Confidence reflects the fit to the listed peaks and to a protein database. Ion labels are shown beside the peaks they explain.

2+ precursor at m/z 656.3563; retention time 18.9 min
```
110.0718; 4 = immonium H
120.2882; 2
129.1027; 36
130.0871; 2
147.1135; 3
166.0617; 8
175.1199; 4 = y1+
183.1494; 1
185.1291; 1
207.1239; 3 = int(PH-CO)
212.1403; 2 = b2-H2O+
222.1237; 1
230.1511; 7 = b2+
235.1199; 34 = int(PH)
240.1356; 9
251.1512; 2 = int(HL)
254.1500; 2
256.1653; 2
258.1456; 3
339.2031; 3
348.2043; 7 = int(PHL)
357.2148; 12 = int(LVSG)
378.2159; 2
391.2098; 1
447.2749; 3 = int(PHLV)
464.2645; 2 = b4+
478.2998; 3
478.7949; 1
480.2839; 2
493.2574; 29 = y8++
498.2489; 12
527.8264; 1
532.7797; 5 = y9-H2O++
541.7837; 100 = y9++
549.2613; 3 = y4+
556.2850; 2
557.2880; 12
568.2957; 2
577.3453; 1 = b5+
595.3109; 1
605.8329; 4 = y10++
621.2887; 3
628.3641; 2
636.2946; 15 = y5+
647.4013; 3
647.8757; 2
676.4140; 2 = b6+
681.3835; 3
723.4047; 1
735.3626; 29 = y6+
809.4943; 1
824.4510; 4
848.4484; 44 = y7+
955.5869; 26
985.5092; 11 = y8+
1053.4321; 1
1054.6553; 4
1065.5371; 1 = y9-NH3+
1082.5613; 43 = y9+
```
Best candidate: TKPHLVSGWMR
Probability correct: 99%
Alternatives: none
Theoretical neutral mass: 1310.6918 Da
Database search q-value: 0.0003
Source protein: Fructose-1,6-bisphosphate aldolase/phosphatase (fbp, A0A1M6EZI1)
Position in protein: 254-264
Neutral mass: 1310.698 Da

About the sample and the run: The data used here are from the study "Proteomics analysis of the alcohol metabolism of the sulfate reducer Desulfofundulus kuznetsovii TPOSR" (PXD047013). The sample originates from Desulfofundulus sp. TPOSR. Sample conditions: strain: TPOSR (DSM 110707); genome: GCF_011393055.1; material: cells; treatment: lactate (20 mM) as electron donor; time: mid-exponential phase. Cleavage enzyme: trypsin. Precursors were fragmented using HCD; instrument: Orbitrap Exploris 480.